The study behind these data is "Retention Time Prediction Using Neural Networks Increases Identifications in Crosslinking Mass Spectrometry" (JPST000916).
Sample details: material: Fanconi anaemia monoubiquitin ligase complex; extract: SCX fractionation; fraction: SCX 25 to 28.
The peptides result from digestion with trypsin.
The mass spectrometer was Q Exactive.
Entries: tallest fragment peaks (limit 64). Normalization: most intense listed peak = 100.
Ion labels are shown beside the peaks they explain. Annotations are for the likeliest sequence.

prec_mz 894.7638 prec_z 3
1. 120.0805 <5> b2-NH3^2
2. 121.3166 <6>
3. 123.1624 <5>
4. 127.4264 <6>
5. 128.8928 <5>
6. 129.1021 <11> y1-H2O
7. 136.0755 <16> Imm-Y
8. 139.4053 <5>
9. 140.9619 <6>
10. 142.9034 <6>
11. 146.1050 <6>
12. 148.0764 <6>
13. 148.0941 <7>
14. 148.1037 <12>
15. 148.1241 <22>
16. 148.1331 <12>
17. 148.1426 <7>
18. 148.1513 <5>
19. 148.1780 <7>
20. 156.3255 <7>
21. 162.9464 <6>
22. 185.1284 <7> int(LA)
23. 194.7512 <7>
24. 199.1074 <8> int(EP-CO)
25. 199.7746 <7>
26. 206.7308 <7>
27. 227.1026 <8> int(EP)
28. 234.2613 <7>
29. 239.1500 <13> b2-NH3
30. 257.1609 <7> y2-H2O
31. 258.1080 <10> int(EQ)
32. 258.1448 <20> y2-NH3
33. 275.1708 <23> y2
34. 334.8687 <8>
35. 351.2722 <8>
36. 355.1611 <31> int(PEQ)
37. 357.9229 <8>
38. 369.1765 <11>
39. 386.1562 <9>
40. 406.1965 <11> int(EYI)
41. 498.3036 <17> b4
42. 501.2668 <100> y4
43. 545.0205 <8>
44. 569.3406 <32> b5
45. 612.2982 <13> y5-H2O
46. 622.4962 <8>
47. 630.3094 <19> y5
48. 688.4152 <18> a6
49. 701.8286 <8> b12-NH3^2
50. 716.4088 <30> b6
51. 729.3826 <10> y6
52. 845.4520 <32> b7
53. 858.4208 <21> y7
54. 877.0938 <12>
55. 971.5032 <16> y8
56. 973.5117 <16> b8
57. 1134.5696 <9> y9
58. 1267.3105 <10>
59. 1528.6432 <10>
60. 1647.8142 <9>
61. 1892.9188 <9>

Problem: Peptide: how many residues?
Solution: 22 residues.

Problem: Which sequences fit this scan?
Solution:
1) VRELAFEQM[Oxidation]NNAEYIEVEPEQK: very strong, 99%